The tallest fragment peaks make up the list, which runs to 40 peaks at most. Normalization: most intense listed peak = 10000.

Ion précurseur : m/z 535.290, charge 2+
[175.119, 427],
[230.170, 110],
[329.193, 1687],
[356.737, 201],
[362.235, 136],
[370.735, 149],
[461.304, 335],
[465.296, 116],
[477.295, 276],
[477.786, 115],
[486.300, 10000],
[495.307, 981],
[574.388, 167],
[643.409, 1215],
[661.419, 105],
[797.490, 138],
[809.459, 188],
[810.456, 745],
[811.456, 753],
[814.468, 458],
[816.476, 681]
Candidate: (+304.21)-GVLS(+79.97)PGR - near certain, 98%
Modifications: a TMTpro tag on the N-terminus and phosphorylation on S4 | Elemental formula: C37[13C]7H78N11[15N]2O15P | Monoisotopic mass: 1068.5654 Da | Share of listed intensity explained: 74% | Bond coverage: 5 of 6 | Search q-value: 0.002 | Protein match: Inositol hexakisphosphate and diphosphoinositol-pentakisphosphate kinase 1 (PPIP5K1, Q6PFW1) | Taxon: Homo sapiens | Order not fixed by the main ion series: P5-G6
Annotation:
mz,ion
175.119,y1
329.193,y3
362.235,b1
461.304,b2
486.300,precursor-H3PO4^2+
574.388,b3
643.409,b4-H3PO4
797.490,b6-H3PO4

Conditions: The sample was taken from Homo sapiens. The study builds a human iPSC-derived sensory neuron model of paclitaxel-induced axon degeneration and screens kinase inhibitors for neuroprotection, identifying STE20 kinases (MAP4K4, MINK1, TNIK) as targets. This dataset holds the 24 high-pH reversed-phase fractions of one TMTpro 18plex phosphoproteome multiplex, in which the compared conditions are mixed within each run. Sample conditions: run type: fraction series; extract: Fe-NTA phosphopeptide enrichment; fraction: 4. Protease used: trypsin. The spectra come from Orbitrap Ascend, and fragmentation was by HCD.